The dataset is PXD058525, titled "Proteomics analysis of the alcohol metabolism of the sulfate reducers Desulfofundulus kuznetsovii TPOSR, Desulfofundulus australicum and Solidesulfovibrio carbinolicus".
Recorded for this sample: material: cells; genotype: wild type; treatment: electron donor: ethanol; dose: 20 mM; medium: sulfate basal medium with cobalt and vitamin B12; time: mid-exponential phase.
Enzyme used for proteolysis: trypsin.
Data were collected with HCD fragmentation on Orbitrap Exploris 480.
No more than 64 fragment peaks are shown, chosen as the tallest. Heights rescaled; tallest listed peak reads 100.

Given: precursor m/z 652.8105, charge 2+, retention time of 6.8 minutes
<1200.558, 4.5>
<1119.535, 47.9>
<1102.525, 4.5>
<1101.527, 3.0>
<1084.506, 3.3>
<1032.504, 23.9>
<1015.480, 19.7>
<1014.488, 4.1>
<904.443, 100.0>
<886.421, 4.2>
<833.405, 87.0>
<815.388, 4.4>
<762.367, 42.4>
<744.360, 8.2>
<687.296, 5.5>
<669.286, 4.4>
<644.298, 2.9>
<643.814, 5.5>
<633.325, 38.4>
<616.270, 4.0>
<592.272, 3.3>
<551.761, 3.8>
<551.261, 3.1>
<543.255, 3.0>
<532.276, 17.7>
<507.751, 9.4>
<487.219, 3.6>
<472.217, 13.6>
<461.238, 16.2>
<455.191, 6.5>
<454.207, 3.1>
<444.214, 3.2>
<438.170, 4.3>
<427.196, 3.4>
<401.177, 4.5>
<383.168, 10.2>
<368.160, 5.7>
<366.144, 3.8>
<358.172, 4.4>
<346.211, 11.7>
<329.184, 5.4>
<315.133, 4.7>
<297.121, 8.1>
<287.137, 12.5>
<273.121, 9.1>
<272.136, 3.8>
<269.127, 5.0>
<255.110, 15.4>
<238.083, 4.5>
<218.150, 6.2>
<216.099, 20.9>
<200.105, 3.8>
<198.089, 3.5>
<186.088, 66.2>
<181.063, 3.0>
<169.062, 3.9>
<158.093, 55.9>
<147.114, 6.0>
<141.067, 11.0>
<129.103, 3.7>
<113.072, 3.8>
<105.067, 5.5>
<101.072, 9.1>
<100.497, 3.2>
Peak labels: 101.072 imm. Q, 129.103 y1-H2O+, 147.114 y1+, 158.093 a2+, 169.062 b2-NH3+, 186.088 b2+, 198.089 int SQ-H2O, 200.105 int QA, 216.099 int SQ, 218.150 y2+, 255.110 b3-H2O+, 269.127 int ASQ-H2O, 273.121 b3+, 287.137 int ASQ, 315.133 int ADQ, 329.184 y3-NH3+, 346.211 y3+, 358.172 int ASQA, 383.168 b4-H2O+, 401.177 b4+, 444.214 y4-NH3+, 454.207 b5-H2O+, 455.191 b5-NH3+, 461.238 y4+, 472.217 b5+, 507.751 y10-H2O++, 532.276 y5+, 543.255 b6+, 551.261 y11-H2O++, 551.761 y11-NH3++, 633.325 y6+, 644.298 precursor-NH3++, 744.360 y7-H2O+, 762.367 y7+, 815.388 y8-H2O+, 833.405 y8+, 904.443 y9+, 1014.488 y10-H2O+, 1015.480 y10-NH3+, 1032.504 y10+, 1101.527 y11-H2O+, 1119.535 y11+
Top candidate: NASQAAETADQAK (confidence 99%)
PTMs: none
Elemental formula: C51H85N17O23
Share of listed intensity explained: 88%
Cleavages seen: 11 of 12
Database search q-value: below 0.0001
From protein: Methyl-accepting chemotaxis protein (C3Y92_15745, A0A4P6HPI9)